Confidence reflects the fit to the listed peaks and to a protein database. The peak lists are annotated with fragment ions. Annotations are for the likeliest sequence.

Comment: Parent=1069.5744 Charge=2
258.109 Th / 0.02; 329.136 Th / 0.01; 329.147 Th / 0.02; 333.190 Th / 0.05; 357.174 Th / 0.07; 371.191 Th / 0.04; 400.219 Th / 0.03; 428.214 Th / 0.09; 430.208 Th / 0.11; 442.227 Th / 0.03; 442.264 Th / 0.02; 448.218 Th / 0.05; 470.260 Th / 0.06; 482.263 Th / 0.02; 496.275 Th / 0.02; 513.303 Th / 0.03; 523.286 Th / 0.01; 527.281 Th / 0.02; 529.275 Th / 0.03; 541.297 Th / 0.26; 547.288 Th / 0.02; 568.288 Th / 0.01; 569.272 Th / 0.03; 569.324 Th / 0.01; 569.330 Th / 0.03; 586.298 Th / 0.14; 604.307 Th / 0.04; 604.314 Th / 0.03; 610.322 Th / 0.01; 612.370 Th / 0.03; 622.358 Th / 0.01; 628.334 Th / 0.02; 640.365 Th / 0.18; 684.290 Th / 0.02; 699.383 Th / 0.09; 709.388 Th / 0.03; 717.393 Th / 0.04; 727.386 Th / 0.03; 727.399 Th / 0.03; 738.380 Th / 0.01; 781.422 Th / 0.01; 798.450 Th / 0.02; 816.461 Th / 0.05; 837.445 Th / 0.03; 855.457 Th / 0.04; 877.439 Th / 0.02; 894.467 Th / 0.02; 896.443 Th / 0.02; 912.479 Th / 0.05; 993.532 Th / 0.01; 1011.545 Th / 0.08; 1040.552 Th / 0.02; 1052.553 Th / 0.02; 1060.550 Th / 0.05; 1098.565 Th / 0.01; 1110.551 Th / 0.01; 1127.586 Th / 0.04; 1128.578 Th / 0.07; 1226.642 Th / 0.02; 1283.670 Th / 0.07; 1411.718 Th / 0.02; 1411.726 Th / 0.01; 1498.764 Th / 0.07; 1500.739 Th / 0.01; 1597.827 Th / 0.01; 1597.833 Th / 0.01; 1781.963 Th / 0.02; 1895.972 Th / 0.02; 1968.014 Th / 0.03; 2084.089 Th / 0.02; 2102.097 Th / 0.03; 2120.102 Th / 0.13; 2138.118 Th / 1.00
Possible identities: unknown
Precursor neutral mass: 2137.134 Da

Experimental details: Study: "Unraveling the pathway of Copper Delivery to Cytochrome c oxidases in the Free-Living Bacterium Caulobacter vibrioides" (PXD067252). The sample was sourced from Caulobacter vibrioides NA1000. Experimental condition: strain: NA1000; material: whole cells. Cleavage enzyme: trypsin. The spectra were recorded on timsTOF Pro.